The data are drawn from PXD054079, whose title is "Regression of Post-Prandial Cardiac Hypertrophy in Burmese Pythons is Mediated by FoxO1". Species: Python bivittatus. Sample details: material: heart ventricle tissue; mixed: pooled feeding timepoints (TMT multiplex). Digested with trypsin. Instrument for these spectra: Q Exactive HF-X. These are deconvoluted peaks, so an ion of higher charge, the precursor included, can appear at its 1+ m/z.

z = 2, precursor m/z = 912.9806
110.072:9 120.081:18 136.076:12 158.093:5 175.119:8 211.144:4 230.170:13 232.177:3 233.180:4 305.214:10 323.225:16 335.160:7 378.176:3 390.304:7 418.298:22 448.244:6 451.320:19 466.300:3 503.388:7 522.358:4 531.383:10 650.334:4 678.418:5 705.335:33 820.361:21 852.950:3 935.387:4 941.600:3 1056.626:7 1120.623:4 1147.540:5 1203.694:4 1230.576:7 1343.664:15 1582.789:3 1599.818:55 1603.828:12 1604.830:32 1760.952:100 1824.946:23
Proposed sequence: (tmtpro)-LIM(ox)LVDDFYYGR - very strong
Chemical formula: C79[13C]7H130N16[15N]2O23S
Explained intensity: 44%
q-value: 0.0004
Source protein: LOW QUALITY PROTEIN: pogo transposable element with ZNF domain (POGZ, A0A9F5MZA7)
Location: 418-429
Species: Python bivittatus
Neutral mass: 1823.947 Da
Residues the ladder does not order: L4-V5, F8-G11
Peak annotations:
ion	m/z
y5	705.335
precursor	1824.946
b1	418.298
y6	820.361
imm(F)	120.081
y11-CH4SO	1343.664
imm(Y)	136.076
b2	531.383
whole tag	305.214
y1	175.119
y10-CH4SO	1230.576
a2	503.388
b7-CH4SO	1056.626
a1	390.304
y9	1147.540
b3	678.418
y1-NH3	158.093
b7	1120.623
b8-CH4SO	1203.694
y7	935.387
y3-NH3	378.176
b6-CH4SO	941.600